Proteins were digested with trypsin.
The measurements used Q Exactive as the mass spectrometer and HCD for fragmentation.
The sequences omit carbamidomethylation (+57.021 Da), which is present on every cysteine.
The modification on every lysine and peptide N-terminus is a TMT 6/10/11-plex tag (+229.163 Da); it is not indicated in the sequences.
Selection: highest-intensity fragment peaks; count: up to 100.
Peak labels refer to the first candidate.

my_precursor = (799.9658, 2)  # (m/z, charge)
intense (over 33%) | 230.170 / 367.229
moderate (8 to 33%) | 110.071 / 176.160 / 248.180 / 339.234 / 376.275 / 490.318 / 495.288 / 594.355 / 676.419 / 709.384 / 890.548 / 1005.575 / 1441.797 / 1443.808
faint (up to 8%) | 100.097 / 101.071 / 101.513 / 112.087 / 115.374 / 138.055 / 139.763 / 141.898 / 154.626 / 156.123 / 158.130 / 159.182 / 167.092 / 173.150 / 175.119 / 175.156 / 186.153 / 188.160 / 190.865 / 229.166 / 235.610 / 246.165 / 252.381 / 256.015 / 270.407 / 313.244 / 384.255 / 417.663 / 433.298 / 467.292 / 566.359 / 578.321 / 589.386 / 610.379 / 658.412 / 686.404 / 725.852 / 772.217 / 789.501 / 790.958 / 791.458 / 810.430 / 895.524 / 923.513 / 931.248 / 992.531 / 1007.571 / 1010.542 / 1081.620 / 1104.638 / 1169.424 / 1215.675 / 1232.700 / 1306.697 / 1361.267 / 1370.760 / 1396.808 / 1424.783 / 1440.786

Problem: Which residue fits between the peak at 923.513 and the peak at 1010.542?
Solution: Observed 87.029, residue mass 87.032, matched to serine (S).

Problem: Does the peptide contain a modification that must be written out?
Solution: No, none to report.

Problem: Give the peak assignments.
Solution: {"y1+": 376.275, "y2+": 433.298, "y3+": 490.318, "y4+": 589.386, "y5+": 676.419, "y6+": 789.501, "y7+": 890.548, "y8+": 1005.575, "y9+": 1104.638, "y10+": 1232.700, "b1+": 367.229, "b2+": 495.288, "b3+": 594.355, "b4+": 709.384, "b5+": 810.430, "b6+": 923.513, "b7+": 1010.542, "y5-H2O+": 658.412, "y10-NH3+": 1215.675, "b7-H2O+": 992.531, "a1+": 339.234, "a2+": 467.292, "a3+": 566.359, "a6+": 895.524, "precursor-H2O++": 790.958, "precursor-NH3++": 791.458, "imm. Q": 101.071, "imm. H": 110.071, "intact tag": 230.170}

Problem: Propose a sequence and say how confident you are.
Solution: HQVDTISVGGK
P(correct): 0.99
Alternative assignments: -